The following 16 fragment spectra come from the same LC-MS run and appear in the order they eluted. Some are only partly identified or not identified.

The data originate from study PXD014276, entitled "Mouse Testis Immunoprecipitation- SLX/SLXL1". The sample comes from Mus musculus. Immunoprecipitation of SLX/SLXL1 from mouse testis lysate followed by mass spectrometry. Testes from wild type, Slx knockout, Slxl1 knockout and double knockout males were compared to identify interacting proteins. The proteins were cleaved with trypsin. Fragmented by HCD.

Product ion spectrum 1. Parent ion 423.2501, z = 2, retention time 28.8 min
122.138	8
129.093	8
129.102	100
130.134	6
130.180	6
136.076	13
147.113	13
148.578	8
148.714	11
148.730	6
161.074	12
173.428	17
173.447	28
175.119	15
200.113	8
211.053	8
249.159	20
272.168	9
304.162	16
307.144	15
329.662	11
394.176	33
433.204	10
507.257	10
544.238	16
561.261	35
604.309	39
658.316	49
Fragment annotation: {"129.102": "y1-H2O", "147.113": "y1", "307.144": "y2", "394.176": "y3", "507.257": "y4", "604.309": "y5"}
Candidate peptides:
1. LKPISC(cam)K (90%)
Modified residues: carbamidomethylation on C6
Mass error: +1.9 ppm
Intensity explained: 39%
Protein: Protein disulfide-isomerase-like protein of the testis (Pdilt, Q9DAN1)
Residues: 127-133

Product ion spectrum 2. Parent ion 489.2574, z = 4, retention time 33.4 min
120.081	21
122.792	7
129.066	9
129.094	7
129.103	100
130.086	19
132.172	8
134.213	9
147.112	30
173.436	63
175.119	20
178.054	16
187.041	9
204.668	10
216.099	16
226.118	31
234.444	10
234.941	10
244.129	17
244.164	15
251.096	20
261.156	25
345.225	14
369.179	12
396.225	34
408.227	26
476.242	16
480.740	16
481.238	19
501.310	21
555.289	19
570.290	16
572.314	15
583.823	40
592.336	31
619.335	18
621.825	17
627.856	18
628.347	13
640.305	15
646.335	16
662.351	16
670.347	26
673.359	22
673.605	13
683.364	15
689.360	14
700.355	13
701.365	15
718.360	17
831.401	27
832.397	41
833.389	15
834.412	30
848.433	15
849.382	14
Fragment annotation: no assignments
Candidate peptides: none found

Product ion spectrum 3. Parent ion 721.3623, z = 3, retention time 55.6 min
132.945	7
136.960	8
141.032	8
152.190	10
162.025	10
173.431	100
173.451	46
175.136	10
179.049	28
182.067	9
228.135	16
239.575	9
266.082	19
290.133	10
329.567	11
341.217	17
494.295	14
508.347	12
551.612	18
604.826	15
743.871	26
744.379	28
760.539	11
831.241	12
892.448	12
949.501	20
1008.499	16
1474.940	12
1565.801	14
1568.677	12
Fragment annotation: {"179.049": "y1", "266.082": "y2", "743.871": "b13 2+", "744.379": "b13 2+ iso1", "892.448": "b16 2+", "1565.801": "y14"}
Candidate peptides:
1. VERPDSQTNKPPHPSLLSC(cam) (85%)
Modified residues: carbamidomethylation on C19
Mass error: +3.0 ppm
Intensity explained: 24%
Protein: ATPase family AAA domain-containing protein 3A (Atad3a, Q925I1)
Residues: 573-591

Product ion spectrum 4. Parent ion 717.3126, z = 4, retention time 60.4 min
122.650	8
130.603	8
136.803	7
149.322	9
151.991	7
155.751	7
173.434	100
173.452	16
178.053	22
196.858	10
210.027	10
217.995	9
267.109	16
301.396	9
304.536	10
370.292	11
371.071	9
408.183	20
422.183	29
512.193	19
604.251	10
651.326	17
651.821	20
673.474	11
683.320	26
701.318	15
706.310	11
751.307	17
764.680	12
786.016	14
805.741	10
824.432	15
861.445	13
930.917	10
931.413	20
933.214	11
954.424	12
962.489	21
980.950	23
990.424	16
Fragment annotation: {"267.109": "b2", "422.183": "b7 2+", "512.193": "b4", "651.326": "y11-CH4SO 2+", "683.320": "y11 2+", "701.318": "precursor-CH4SO 4+", "751.307": "b13 2+"}
Candidate peptides:
1. HENMPPHVEADEDIRDEQDSM(ox)LDK (60%)

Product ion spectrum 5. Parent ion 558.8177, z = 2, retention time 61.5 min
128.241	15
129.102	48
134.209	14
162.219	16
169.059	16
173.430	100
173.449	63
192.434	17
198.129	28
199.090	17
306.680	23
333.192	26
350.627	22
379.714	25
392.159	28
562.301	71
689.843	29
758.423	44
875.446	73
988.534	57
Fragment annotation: no assignments
Candidate peptides: unknown

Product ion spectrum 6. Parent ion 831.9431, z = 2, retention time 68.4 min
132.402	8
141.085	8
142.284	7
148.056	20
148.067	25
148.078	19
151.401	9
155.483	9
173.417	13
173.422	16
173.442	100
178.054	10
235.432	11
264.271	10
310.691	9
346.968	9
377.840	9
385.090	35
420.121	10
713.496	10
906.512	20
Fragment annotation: no assignments
Candidate peptides: none found

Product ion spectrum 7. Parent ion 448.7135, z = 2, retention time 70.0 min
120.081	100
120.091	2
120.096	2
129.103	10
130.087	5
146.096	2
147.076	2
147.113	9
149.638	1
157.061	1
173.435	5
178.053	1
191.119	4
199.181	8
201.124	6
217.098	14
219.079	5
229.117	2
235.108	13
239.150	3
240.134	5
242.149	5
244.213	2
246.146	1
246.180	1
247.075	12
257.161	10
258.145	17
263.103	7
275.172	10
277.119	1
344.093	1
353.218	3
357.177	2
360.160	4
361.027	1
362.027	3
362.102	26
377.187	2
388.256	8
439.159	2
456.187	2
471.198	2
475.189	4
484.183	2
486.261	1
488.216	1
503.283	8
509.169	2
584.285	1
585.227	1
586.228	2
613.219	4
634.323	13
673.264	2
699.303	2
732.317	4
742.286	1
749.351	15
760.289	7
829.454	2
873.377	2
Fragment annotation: {"120.081": "Imm-F", "129.103": "y1-H2O", "130.087": "y1-NH3", "147.113": "y1", "201.124": "DI-CO internal", "219.079": "DM-CO internal", "229.117": "DI internal", "235.108": "a2", "242.149": "IQ internal", "247.075": "DM internal", "257.161": "y2-H2O", "258.145": "y2-NH3", "263.103": "b2", "275.172": "y2", "357.177": "DIQ internal", "360.160": "MDI internal", "362.102": "DMD internal", "388.256": "y3", "475.189": "DMDI internal", "486.261": "y4-NH3", "488.216": "MDIQ internal", "503.283": "y4", "509.169": "b4", "634.323": "y5", "732.317": "y6-NH3", "749.351": "y6"}
Candidate peptides:
1. FDMDIQK (99%)
Modified residues: none
Mass error: +1.7 ppm
Intensity explained: 76%

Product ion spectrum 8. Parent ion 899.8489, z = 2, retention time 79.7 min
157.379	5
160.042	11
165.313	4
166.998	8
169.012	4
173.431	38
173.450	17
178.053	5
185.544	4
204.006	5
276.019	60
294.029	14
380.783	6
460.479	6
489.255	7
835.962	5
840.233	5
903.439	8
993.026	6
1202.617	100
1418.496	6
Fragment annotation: no assignments
Candidate peptides: unassigned

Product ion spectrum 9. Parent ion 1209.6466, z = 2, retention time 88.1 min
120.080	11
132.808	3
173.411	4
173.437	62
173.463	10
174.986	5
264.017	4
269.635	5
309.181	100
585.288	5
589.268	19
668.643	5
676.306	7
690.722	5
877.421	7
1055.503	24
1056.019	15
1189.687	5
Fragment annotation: no assignments
Candidate peptides: no confident match

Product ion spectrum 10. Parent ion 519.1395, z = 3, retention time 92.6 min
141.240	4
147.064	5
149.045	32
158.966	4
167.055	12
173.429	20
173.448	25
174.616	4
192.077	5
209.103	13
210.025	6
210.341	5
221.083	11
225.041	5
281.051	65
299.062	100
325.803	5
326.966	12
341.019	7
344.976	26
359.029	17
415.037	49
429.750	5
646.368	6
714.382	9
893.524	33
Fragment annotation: no assignments
Candidate peptides: no peptide assigned

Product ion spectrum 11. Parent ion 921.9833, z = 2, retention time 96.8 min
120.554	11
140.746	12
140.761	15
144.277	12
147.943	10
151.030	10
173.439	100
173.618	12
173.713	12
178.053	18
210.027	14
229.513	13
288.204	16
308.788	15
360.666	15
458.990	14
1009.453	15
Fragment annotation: no assignments
Candidate peptides: no confident match

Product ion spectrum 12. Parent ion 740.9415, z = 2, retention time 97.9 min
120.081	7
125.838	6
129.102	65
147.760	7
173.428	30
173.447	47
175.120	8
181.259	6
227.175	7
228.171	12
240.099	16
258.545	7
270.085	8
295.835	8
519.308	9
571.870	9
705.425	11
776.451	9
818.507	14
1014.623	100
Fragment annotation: {"129.102": "y1-H2O", "228.171": "VK internal", "240.099": "b2", "519.308": "y5", "571.870": "y11 2+", "705.425": "y7", "776.451": "b7", "818.507": "y8", "1014.623": "y10"}
Candidate peptides:
1. (pyro)-QQVKPVISVTSALK (90%)
Modified residues: cyclisation to pyroglutamate on the N-terminus
Mass error: +1.6 ppm
Intensity explained: 63%
Protein: Serine/threonine-protein kinase Nek1 (Nek1, P51954)
Residues: 622-635

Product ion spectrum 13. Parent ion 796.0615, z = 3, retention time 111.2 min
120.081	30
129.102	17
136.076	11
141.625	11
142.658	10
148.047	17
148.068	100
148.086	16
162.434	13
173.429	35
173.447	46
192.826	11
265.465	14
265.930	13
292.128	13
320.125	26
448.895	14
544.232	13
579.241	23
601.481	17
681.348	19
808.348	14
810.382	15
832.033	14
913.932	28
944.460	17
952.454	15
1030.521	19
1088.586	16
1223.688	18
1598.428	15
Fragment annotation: no assignments
Candidate peptides: no reliable match

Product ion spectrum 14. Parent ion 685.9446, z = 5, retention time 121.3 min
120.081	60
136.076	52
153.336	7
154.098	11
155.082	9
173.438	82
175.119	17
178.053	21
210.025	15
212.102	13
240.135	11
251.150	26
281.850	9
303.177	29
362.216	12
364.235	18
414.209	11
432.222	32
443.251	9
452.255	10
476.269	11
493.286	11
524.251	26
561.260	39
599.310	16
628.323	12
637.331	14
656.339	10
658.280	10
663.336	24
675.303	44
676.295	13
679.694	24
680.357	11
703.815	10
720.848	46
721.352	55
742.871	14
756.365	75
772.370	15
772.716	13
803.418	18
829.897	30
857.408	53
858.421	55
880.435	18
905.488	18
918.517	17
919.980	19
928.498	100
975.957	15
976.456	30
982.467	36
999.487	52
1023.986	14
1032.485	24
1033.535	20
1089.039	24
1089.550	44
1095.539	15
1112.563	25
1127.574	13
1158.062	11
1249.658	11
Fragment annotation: no assignments
Candidate peptides: none found

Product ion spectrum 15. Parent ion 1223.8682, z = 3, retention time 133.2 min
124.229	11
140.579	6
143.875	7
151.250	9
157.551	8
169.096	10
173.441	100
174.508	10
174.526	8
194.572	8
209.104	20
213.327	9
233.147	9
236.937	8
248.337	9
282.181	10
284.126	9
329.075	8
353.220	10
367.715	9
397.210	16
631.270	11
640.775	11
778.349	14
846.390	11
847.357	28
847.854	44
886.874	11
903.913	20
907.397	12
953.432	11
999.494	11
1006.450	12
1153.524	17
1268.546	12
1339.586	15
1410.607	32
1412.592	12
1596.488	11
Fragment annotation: no assignments
Candidate peptides: no confident match

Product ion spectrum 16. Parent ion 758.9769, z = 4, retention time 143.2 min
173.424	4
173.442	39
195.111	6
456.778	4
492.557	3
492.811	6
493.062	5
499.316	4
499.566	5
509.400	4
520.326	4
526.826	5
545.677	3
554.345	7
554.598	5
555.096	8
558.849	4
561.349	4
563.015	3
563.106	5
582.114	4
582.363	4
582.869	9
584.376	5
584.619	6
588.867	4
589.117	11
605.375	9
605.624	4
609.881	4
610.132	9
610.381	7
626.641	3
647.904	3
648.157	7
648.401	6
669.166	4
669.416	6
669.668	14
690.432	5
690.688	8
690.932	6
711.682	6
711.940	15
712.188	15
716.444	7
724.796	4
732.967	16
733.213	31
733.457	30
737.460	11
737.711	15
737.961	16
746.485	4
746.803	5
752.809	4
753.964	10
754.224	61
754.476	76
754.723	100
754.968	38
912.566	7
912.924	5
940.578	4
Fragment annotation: no assignments
Candidate peptides: unassigned